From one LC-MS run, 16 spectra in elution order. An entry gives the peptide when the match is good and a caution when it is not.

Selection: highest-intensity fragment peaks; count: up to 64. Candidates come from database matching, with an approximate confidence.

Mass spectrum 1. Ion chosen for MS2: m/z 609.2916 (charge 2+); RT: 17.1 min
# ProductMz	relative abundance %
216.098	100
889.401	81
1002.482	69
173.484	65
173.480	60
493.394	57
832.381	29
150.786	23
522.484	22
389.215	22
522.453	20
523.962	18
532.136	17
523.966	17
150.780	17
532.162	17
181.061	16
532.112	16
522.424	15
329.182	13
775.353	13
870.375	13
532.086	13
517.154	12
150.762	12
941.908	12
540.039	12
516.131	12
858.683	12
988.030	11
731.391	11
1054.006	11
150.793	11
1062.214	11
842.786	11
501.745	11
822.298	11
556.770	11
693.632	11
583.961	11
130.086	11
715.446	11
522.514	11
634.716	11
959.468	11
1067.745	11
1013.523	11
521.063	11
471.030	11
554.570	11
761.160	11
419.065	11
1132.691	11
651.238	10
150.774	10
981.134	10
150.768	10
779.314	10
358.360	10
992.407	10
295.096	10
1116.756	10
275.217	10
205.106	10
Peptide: SQIGGGEAEGQGK
How sure: 90%
Matched intensity: 31% | From protein: GPN-loop GTPase (CHLRE_06g267150v5, A0A2K3DN25) | Residues the ladder does not order: S1-Q2, G6-E9, G10-K13
Fragment ions:
130.086 y1-NH3
216.098 b2
329.182 b3
389.215 y4
501.745 y11++
556.770 y12-H2O++
775.353 y8
832.381 y9
889.401 y10
1002.482 y11

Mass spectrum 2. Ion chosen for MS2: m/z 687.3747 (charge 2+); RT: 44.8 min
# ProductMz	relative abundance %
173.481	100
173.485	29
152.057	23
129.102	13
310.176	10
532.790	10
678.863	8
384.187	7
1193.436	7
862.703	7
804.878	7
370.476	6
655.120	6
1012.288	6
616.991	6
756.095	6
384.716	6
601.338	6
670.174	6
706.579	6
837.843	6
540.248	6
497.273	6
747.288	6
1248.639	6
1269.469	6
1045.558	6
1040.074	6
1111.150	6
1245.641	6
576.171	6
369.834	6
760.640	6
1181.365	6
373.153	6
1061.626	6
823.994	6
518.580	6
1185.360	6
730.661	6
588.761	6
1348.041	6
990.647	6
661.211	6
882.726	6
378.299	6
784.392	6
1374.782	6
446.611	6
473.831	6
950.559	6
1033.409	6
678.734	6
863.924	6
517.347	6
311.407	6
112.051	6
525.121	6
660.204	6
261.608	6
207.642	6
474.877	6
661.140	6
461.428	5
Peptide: KEAAEHTLLAYK
How sure: 90%
Matched intensity: 12% | From protein: 14-3-3-like protein (P52908) | Residues the ladder does not order: E2-A3, A4-T7, Y11-K12
Fragment ions:
129.102 y1-H2O
310.176 y2
384.187 b7++
497.273 b9++
532.790 b10++
678.863 precursor-NH3++
1045.558 y9
1245.641 y11

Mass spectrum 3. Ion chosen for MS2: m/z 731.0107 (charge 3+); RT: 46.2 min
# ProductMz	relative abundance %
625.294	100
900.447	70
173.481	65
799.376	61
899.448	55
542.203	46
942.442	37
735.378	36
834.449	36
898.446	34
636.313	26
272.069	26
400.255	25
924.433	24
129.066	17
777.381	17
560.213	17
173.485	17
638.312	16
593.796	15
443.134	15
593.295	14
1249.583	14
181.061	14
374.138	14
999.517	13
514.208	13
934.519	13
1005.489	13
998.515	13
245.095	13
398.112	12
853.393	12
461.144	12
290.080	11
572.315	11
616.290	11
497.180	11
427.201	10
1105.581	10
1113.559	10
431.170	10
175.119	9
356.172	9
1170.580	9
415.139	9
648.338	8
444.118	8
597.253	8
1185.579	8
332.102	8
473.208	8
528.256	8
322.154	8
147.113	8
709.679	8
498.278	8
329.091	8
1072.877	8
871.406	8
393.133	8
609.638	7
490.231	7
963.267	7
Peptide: AFHTAQQSAPM(+15.99)EVETM(+15.99)PGVK
How sure: 90%
Matched intensity: 31% | From protein: Histidinol dehydrogenase, chloroplastic (CHLRE_02g077350v5, A0A2K3E0A8) | Residues the ladder does not order: A1-H3, T4-A5, Q6-S8, P10-M11, E12-V13, T15-M16, P17-V19
Fragment ions:
147.113 y1
356.172 b3
374.138 int PM(+15.99)E
400.255 y4
427.201 b8-H2O++
473.208 int PM(+15.99)EV
528.256 b5
593.295 y11-CH4SO++
593.796 y11-CH4SO++ M+1
616.290 y11-H2O++
625.294 y11++
648.338 y6
709.679 precursor-CH4SO+++
777.381 y7
853.393 b8-H2O
871.406 b8
924.433 b9-H2O
942.442 b9
1005.489 y9
1185.579 y11-CH4SO
1249.583 y11

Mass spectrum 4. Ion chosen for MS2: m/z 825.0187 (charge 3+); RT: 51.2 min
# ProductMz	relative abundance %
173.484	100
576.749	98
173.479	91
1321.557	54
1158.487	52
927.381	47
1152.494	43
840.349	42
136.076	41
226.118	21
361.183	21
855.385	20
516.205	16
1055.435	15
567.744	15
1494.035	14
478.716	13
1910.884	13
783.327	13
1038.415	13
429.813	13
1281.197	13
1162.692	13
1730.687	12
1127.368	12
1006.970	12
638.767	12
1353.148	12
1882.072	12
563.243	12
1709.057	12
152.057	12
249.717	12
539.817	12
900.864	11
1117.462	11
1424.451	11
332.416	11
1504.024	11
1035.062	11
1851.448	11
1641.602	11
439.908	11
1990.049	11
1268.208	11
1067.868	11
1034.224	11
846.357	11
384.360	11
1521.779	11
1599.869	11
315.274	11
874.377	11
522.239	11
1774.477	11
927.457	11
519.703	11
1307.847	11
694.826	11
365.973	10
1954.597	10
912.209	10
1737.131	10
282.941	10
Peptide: FNGPMASRHC(+57.02)YNGGGGAM(+15.99)C(+57.02)VTGR
How sure: 55%
Fragment ions:
136.076 immonium Y
567.744 y12-H2O++
576.749 y12++
1152.494 y12
1158.487 b10
1321.557 b11

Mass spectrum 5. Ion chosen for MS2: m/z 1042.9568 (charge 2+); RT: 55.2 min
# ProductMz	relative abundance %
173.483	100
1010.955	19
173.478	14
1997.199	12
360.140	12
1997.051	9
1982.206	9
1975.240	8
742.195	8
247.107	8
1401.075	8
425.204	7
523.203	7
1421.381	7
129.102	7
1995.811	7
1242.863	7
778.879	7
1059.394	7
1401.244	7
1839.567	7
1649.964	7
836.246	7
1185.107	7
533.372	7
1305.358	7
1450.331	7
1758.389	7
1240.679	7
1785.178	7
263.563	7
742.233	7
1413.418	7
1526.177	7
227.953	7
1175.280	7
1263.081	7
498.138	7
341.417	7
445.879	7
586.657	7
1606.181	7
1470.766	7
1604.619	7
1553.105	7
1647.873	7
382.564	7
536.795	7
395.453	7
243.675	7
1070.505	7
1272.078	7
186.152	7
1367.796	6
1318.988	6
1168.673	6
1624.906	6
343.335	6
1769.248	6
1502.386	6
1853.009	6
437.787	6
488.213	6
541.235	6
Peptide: YTEEVIYKEENM(+15.99)DYDK
How sure: 60%
Fragment ions:
129.102 y1-H2O
247.107 b2-H2O
425.204 y3
523.203 b4
1010.955 precursor-CH4SO++
1059.394 y8

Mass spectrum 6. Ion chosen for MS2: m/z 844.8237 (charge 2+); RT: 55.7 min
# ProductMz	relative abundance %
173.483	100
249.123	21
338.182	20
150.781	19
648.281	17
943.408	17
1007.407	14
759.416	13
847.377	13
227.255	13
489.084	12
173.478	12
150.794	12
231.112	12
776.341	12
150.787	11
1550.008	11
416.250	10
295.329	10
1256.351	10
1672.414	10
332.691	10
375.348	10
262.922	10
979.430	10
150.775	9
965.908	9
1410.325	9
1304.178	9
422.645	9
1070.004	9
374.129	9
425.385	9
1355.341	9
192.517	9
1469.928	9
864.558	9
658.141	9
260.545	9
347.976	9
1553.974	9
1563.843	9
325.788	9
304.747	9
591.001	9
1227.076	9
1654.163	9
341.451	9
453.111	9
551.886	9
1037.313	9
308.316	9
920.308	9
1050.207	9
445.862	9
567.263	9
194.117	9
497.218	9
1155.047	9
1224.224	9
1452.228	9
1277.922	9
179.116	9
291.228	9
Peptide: EFEEM(+15.99)C(+57.02)AQM(+15.99)YYR
How sure: 90%
Matched intensity: 15% | From protein: Pyruvate dehydrogenase E1 component subunit alpha (CHLRE_02g099850v5, A0A2K3E272) | Residues the ladder does not order: E1-M5, M9-Y10, Y11-R12
Fragment ions:
249.123 a2
338.182 y2
648.281 y4
776.341 y5
847.377 y6
943.408 y7-CH4SO
1007.407 y7

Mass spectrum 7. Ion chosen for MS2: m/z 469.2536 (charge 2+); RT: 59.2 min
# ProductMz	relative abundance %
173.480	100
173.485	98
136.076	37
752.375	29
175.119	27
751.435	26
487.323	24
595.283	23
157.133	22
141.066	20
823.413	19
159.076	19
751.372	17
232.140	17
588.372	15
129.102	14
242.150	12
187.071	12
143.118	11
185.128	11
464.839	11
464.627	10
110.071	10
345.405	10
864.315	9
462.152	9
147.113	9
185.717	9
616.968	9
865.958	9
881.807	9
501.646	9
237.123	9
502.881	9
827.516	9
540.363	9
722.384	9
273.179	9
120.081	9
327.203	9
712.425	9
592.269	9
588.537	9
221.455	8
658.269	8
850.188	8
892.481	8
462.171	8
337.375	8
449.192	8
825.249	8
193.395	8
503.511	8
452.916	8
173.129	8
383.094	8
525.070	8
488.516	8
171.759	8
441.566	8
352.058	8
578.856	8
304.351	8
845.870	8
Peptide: GEYTLNIK
How sure: 98%
Matched intensity: 17% | From protein: Gfo/Idh/MocA-like oxidoreductase N-terminal domain-containing protein (CHLRE_01g023300v5, A0A2K3E697) | Residues the ladder does not order: G1-E2, L5-I7
Fragment ions:
129.102 y1-H2O
136.076 immonium Y
147.113 y1
159.076 a2
187.071 b2
487.323 y4
588.372 y5
751.435 y6

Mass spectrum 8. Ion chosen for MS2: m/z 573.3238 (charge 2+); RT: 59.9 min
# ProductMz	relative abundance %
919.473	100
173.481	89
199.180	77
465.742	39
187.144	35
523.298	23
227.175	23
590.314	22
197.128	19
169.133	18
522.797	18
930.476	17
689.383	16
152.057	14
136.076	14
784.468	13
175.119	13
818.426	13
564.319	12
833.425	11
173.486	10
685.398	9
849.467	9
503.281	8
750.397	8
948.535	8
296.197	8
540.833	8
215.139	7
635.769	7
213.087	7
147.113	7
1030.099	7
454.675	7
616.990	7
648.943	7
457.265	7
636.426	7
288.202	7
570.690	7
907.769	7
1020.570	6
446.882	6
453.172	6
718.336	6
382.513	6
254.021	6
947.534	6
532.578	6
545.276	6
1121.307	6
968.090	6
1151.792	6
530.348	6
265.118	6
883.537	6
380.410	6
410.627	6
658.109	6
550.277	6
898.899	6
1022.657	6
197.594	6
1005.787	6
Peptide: IITEVSNLEK
How sure: 99%
Matched intensity: 32% | From protein: TPM domain-containing protein (CHLRE_15g636050v5, A8JDW2) | Residues the ladder does not order: N7-E9
Fragment ions:
147.113 y1
199.180 a2
227.175 b2
457.265 b4
503.281 y4
564.319 precursor-H2O++
590.314 y5
689.383 y6
818.426 y7
919.473 y8

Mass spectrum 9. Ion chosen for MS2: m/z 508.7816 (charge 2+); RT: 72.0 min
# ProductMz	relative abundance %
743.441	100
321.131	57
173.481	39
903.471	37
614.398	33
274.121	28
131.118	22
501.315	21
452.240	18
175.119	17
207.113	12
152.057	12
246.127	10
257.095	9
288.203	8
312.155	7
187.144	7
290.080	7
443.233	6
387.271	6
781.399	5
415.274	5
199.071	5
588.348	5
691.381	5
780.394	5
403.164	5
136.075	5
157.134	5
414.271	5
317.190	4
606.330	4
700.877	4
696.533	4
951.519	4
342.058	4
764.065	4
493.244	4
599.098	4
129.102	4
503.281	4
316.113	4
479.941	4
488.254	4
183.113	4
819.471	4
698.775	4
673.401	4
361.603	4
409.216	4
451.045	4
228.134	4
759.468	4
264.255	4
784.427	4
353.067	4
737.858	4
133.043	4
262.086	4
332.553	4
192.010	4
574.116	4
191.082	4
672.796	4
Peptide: LC(+57.02)ELNVLR
How sure: 99%
Matched intensity: 48% | Residues the ladder does not order: none
Fragment ions:
133.043 immonium C(cam)
175.119 y1
228.134 int LN
246.127 a2
262.086 int C(+57.02)E-CO
274.121 b2
288.203 y2
290.080 int C(+57.02)E
387.271 y3
403.164 b3
443.233 y7-H2O++
452.240 y7++
501.315 y4
614.398 y5
743.441 y6
903.471 y7

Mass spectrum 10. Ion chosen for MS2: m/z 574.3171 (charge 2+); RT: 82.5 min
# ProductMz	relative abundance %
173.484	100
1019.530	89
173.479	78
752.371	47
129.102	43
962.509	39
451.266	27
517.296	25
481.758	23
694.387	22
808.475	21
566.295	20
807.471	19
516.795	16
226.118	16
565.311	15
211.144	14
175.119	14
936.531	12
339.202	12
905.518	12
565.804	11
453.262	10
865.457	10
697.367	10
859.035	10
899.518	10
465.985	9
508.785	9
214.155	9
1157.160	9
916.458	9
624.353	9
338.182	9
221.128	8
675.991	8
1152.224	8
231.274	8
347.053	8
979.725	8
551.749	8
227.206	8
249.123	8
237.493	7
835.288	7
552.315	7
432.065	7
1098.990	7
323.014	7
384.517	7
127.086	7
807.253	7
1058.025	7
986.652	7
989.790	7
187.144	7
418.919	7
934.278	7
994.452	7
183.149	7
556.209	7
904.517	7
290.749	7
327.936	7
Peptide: KGPLWDLYR
How sure: 99%
Matched intensity: 31% | From protein: Sucrose phosphatase-like domain-containing protein (CHLRE_09g396500v5, A0A2K3DD66) | Residues the ladder does not order: none
Fragment ions:
175.119 y1
338.182 y2
451.266 y3
481.758 y7++
565.311 precursor-H2O++
565.804 precursor-NH3++
566.295 y4
697.367 b6
752.371 y5
865.457 y6
962.509 y7
1019.530 y8
Likely interfering peptide: LPQLAATIYR, 2+, precursor 573.34. Ions: b2 211.144, b3 339.202, y4 552.315, y6 694.387, y7 807.471

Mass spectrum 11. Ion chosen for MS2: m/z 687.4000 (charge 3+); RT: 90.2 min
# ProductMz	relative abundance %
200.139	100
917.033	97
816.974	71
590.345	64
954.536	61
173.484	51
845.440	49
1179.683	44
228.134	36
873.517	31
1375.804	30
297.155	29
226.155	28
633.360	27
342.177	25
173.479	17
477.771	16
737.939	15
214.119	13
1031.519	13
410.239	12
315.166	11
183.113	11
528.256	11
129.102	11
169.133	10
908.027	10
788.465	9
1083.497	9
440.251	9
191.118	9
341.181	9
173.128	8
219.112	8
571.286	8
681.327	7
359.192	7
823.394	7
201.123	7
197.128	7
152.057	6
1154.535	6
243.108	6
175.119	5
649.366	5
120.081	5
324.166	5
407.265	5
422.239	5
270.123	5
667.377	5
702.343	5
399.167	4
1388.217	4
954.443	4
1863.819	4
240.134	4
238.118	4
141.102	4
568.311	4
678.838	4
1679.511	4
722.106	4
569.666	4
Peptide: NISIGTVPVPKPGQGEVLVR
How sure: 90%
Matched intensity: 66% | From protein: Enoyl reductase (ER) domain-containing protein (CHLRE_11g476550v5, A8J6Y3) | Residues the ladder does not order: N1-I2, P8-V9, P10-K11, P12-V19
Fragment ions:
169.133 int VP-CO
173.128 int IS-CO
175.119 y1
183.113 int IS-H2O
197.128 int VP
200.139 a2
201.123 int IS
226.155 int PK
228.134 b2
243.108 int GQG
297.155 b3-H2O
315.166 b3
359.192 int SIGT
410.239 b4-H2O
477.771 y9++
568.311 b6-H2O
590.345 y11++
667.377 b7-H2O
737.939 y14++
788.465 y15++
816.974 y16++
873.517 y17++
908.027 y18-H2O++
917.033 y18++
954.536 y9
1179.683 y11
1375.804 y13

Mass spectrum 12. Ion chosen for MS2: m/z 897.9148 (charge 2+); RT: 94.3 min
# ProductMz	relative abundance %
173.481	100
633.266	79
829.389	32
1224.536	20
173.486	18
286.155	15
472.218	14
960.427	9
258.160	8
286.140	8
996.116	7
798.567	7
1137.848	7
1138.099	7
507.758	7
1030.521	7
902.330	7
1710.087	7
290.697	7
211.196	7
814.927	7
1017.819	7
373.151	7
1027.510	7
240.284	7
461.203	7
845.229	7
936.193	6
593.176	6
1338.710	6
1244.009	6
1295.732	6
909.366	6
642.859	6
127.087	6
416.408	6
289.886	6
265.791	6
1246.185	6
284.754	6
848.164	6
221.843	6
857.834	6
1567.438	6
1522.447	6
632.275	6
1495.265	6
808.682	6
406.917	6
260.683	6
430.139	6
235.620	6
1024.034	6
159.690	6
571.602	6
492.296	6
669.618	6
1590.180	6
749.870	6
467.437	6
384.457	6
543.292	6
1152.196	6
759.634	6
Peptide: VWADVYTMPVPGC(+57.02)DGK
How sure: 90%
Matched intensity: 31% | From protein: Aconitase/3-isopropylmalate dehydratase large subunit alpha/beta/alpha domain-containing protein (CHLRE_01g004500v5, A8JG03) | Residues the ladder does not order: V1-W2, A3-D4, Y6-T7, P9-V10, P11-K16
Fragment ions:
258.160 a2
286.140 int ADV
286.155 b2
373.151 int WAD
430.139 int PGC(+57.02)D
472.218 b4
633.266 y6
829.389 y8
960.427 y9
1224.536 y11

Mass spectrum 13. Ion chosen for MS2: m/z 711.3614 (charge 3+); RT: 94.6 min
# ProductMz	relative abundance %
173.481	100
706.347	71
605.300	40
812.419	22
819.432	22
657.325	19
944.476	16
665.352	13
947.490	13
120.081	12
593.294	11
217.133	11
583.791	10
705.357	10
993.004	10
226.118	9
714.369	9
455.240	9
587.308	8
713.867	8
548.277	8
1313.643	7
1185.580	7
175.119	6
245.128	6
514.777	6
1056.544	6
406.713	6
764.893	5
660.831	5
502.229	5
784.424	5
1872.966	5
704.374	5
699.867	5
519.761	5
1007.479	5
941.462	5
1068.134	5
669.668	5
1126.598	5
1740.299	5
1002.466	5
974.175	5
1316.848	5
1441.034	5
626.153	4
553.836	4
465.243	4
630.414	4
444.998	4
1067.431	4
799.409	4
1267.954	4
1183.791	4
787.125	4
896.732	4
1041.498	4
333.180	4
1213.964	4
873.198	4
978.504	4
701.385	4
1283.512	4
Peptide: FPWRPQPFEQLTGSTANR
How sure: 99%
Matched intensity: 59% | From protein: Thioredoxin domain-containing protein (CHLRE_02g093750v5, A0A2K3E1G0) | Residues the ladder does not order: W3-R4, P5-Q6, S14-N17
Fragment ions:
120.081 immonium F
175.119 y1
217.133 a2
226.118 int PQ
245.128 b2
406.713 b6++
455.240 b7++
465.243 y9-H2O++
502.229 int QPFE
548.277 y5
587.308 b4
593.294 b9++
605.300 y6
657.325 b10++
660.831 y12++
665.352 int PWRPQ
705.357 precursor-H2O+++
706.347 y7
713.867 b11++
714.369 b11++ M+1
784.424 a6
812.419 b6
819.432 y8
944.476 y16++
947.490 y9
993.004 y17++
1056.544 b8
1185.580 b9
1313.643 b10

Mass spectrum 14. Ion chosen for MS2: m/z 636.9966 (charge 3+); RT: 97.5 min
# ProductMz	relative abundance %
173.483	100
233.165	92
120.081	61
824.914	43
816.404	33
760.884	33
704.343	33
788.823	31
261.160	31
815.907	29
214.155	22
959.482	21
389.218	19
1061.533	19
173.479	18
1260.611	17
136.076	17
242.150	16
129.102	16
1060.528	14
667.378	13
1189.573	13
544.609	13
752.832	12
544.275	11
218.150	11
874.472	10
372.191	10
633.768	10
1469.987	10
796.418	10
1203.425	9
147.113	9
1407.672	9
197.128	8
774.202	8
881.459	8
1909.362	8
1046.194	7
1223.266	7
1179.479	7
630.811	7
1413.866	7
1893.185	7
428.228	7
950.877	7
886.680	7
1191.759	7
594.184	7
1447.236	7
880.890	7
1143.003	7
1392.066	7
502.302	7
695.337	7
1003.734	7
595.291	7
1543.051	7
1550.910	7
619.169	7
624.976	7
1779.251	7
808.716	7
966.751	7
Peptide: FLQIFAETYETQYKK
How sure: 99%
Matched intensity: 60% | From protein: Isocitrate dehydrogenase [NADP] (CHLRE_04g214500v5, A0A2K3DTT8) | Residues the ladder does not order: T11-K14
Fragment ions:
120.081 immonium F
129.102 y1-H2O
136.076 immonium Y
147.113 y1
214.155 int LQ-CO
233.165 a2
242.150 int LQ
261.160 b2
372.191 b3-NH3
389.218 b3
502.302 b4
595.291 y9++
630.811 y10++
667.378 y5
695.337 y11-H2O++
704.343 y11++
760.884 y12++
796.418 y6
815.907 y13-H2O++
816.404 y13-NH3++
824.914 y13++
881.459 y14++
959.482 y7
1060.528 y8
1061.533 y8 M+1
1189.573 y9
1260.611 y10
1407.672 y11

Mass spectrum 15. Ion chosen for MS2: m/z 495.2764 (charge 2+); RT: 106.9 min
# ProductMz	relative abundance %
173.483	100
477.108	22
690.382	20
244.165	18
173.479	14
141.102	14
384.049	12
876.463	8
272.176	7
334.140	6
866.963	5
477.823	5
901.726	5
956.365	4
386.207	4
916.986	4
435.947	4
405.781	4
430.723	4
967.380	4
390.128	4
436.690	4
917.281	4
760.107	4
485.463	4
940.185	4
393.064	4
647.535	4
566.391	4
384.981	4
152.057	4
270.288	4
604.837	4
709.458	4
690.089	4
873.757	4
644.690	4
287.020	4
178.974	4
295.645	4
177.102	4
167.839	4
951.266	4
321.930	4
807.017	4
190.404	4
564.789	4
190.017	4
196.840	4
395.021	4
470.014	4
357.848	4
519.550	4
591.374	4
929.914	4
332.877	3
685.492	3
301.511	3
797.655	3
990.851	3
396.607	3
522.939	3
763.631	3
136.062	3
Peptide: LWGFELPK
How sure: 90%
Matched intensity: 13% | From protein: sulfate adenylyltransferase (CHLRE_02g107450v5, A8I3V3) | Residues the ladder does not order: G3-L6, P7-K8
Fragment ions:
244.165 y2
272.176 a2
690.382 y6
876.463 y7

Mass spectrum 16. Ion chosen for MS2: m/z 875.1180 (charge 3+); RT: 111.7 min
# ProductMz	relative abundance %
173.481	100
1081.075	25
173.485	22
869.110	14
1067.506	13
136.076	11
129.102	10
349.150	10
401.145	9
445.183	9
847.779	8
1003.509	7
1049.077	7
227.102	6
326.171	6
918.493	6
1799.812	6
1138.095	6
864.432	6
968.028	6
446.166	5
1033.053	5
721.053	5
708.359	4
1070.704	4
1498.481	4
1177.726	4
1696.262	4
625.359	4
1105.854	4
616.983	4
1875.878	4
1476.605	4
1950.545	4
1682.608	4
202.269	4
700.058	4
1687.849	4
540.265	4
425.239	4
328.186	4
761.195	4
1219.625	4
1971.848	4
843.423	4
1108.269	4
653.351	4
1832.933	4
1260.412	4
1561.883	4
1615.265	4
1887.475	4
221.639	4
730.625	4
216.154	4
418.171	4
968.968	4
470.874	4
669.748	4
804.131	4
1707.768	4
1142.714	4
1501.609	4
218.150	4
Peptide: QGYNPEVVDLISLKPFDM(+15.99)ETIAK
How sure: 90%
Matched intensity: 35% | From protein: pyruvate dehydrogenase (acetyl-transferring) (CHLRE_03g194200v5, A0A2K3DYL5) | Residues the ladder does not order: Q1-G2, P5-E6, V8-K14, P15-D17, M18-I21, A22-K23
Fragment ions:
129.102 y1-H2O
136.076 immonium Y
218.150 y2
326.171 int PEV
328.186 int EVV
349.150 b3
425.239 int PEVV
445.183 b4-H2O
446.166 b4-NH3
540.265 int PEVVD
653.351 int PEVVDL
708.359 y6
869.110 precursor-H2O+++
918.493 y16++
968.028 y17++
1003.509 y9-CH4SO
1049.077 y19-CH4SO++
1067.506 y9
1081.075 y19++
1138.095 y20++
1219.625 y21++

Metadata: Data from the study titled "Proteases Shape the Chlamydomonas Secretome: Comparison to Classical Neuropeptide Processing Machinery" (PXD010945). Material from Chlamydomonas reinhardtii was analysed. Proteins were proteolysed with trypsin. For these measurements the instrument was Orbitrap Fusion and fragmentation was done by HCD.